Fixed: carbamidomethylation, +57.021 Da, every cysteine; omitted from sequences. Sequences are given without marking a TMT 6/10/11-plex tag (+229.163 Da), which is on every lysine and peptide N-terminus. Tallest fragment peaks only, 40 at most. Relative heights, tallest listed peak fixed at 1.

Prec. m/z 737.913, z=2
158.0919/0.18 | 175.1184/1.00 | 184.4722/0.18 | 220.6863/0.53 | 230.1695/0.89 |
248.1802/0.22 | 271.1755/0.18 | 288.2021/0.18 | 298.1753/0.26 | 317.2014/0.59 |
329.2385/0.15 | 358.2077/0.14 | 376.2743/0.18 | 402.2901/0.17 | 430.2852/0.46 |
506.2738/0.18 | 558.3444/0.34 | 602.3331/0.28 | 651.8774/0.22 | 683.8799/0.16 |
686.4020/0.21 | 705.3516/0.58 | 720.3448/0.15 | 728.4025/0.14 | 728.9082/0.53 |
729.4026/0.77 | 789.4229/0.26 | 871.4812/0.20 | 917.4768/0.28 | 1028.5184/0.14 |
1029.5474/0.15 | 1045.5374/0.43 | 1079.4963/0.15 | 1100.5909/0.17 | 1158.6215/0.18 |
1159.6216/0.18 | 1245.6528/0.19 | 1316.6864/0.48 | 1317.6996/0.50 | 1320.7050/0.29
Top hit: SIQQGQSAASLR 99%
PTMs: only the fixed ones
Calculated monoisotopic mass: 1473.8102 Da
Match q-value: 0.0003
From protein: Cell division protein FtsZ (ftsZ, A0A6P1ZMH0)
Location: 330-341
Residues the ladder does not order: G5-Q6, S7-A8
Labelled peaks: 158.0919: y1-NH3+ | 175.1184: y1+ | 230.1695: cleaved tag | 271.1755: y2-NH3+ | 288.2021: y2+ | 317.2014: b1+ | 358.2077: y3-NH3+ | 402.2901: a2+ | 430.2852: b2+ | 558.3444: b3+ | 686.4020: b4+ | 728.9082: prec-H2O++ | 729.4026: prec-NH3++ | 789.4229: y8+ | 871.4812: b6+ | 917.4768: y9+ | 1028.5184: y10-NH3+ | 1029.5474: b8+ | 1045.5374: y10+ | 1100.5909: b9+ | 1158.6215: y11+ | 1159.6216: y11+ M+1

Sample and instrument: Sample species: Oceanidesulfovibrio marinus. Sample details: run type: fraction series; strain: CS1; material: cells. Digest: trypsin. Note that the data were acquired on Q Exactive Plus with HCD fragmentation.